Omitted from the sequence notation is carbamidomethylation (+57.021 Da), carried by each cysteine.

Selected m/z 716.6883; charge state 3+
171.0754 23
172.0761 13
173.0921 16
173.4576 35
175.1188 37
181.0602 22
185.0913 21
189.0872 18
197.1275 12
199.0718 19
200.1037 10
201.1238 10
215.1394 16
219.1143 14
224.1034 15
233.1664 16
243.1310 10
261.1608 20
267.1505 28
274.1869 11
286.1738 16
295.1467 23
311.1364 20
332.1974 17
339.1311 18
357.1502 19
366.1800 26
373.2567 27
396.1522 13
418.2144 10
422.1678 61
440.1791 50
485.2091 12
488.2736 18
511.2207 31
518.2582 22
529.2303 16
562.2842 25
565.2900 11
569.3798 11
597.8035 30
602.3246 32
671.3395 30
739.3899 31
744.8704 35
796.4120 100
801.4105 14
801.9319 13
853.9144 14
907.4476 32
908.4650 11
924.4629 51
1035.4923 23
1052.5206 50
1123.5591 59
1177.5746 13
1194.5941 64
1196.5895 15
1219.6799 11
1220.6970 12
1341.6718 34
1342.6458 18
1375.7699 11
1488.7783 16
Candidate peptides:
  ESGTTALFFAAQQGHNDVVR [high]
Formula: C93H142N28O31
Precursor error: +1.6 ppm
Stretches of unproven order: E1-A6, N16-D17
Marked peaks: int(TA) (173.0921), y1 (175.1188), a2 (189.0872), b2-H2O (199.0718), int(AQ) (200.1037), int(FA) (219.1143), int(LF-CO) (233.1664), int(LF) (261.1608), y2 (274.1869), int(TAL) (286.1738), int(ALF) (332.1974), int(FFA) (366.1800), y3 (373.2567), y9-NH3^2+ (518.2582), b6-H2O (529.2303), y10^2+ (562.2842), y11^2+ (597.8035), y5 (602.3246), y12^2+ (671.3395), y6 (739.3899), y13^2+ (744.8704), y7 (796.4120), y14^2+ (801.4105), y8-NH3 (907.4476), y8 (924.4629), y9-NH3 (1035.4923), y9 (1052.5206), y10 (1123.5591), y11-NH3 (1177.5746), y11 (1194.5941), y12 (1341.6718)

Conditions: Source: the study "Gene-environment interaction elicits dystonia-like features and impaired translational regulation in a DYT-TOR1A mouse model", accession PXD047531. This one is from Mus musculus. Experimental condition: material: cerebral cortex; treatment: naive (no nerve injury); fraction: 5. Digestion protease: trypsin. The peptide ions were fragmented by HCD; the mass spectrometer was Orbitrap Fusion.